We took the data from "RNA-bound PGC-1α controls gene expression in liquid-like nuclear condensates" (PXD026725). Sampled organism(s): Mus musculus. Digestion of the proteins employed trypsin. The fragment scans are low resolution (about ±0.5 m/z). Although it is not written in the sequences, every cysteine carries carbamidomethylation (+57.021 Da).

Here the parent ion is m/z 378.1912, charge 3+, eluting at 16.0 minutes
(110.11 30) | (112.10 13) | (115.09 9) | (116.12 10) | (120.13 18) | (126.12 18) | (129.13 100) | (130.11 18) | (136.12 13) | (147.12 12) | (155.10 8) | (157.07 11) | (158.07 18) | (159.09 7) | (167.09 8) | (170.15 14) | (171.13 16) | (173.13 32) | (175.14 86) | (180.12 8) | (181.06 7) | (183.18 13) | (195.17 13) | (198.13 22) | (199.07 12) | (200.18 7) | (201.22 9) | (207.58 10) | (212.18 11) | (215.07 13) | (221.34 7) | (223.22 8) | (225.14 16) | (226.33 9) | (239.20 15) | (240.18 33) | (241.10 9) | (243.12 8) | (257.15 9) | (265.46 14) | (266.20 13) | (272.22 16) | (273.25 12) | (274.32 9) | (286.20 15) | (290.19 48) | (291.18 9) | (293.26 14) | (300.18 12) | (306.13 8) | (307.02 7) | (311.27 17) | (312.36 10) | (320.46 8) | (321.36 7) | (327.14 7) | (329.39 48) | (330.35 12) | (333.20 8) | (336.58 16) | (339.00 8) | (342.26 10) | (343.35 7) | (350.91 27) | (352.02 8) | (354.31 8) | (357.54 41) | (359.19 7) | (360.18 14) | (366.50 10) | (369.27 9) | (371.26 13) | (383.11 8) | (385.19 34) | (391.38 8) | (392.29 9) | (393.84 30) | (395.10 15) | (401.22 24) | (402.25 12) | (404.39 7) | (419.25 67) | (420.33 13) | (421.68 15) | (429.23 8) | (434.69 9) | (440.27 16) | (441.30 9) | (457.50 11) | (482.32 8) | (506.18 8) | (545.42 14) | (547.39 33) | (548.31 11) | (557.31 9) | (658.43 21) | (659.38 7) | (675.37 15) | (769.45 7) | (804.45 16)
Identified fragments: 175.14 -> y(1), 198.13 -> b(2)-H2O, 272.22 -> y(2)-H2O, 290.19 -> y(2), 311.27 -> b(3)-H2O, 329.39 -> y(5)-H2O 2+ or b(3), 357.54 -> b(6) 2+, 401.22 -> y(3)-H2O, 419.25 -> y(3), 420.33 -> y(3) isotope, 440.27 -> b(4)-H2O, 547.39 -> y(4), 548.31 -> y(4) isotope, 675.37 -> y(5), 804.45 -> y(6)
Possible identities:
1. QSLEQKEDR, 99%
Chemical formula: C45H77N15O19
Monoisotopic mass: 1131.5520 Da
Error: -0.2 ppm
Intensity explained: 30%
Bond coverage: 6 of 8
Protein match: MKIAA0670 protein (Acin1, Q80TU6)
Protein positions: 490-498
Taxon: Mus musculus
Measured neutral mass: 1131.552 Da